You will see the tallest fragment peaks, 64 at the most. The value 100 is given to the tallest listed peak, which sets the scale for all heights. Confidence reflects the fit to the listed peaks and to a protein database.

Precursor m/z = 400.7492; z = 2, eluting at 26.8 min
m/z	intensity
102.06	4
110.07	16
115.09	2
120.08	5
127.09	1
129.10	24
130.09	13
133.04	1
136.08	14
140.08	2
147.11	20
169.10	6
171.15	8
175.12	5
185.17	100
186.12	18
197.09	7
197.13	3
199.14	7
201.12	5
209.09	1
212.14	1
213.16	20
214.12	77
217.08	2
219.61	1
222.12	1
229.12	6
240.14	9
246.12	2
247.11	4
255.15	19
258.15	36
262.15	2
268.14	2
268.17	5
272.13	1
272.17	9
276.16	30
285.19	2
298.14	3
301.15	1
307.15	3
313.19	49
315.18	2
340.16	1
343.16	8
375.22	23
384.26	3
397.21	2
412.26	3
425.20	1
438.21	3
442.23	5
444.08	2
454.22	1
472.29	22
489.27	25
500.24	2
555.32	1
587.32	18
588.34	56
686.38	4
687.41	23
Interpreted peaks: y1 147.11, y2 276.16, y3 375.22, y4 489.27, y5 588.34, y6 687.41, b2 213.16, y1-H2O 129.10, y1-NH3 130.09, y2-H2O 258.15, a2 185.17, int VV-CO 171.15, int VN-CO 186.12, int VV 199.14, int VE-CO 201.12, int VN 214.12, int VE 229.12, int VVN 313.19, int NVE 343.16, int VVNV 412.26, int VNVE 442.23, imm E 102.06
Putative IDs:
#1 IVVNVEK	0.99
Modifications: none; Formula: C36H65N9O11; Monoisotopic mass: 799.4804 Da; Share of listed intensity explained: 74%; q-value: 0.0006; Source protein: Large ribosomal subunit protein bL25 (rplY, A0AA87TEQ7); Protein positions: 143-149; Precursor neutral mass: 799.484 Da; Order taken from the database: none

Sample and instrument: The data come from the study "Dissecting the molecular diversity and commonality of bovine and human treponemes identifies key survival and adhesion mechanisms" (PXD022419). Sample details: material: cell pellet. Digested with trypsin. Tandem mass spectra were obtained on Q Exactive.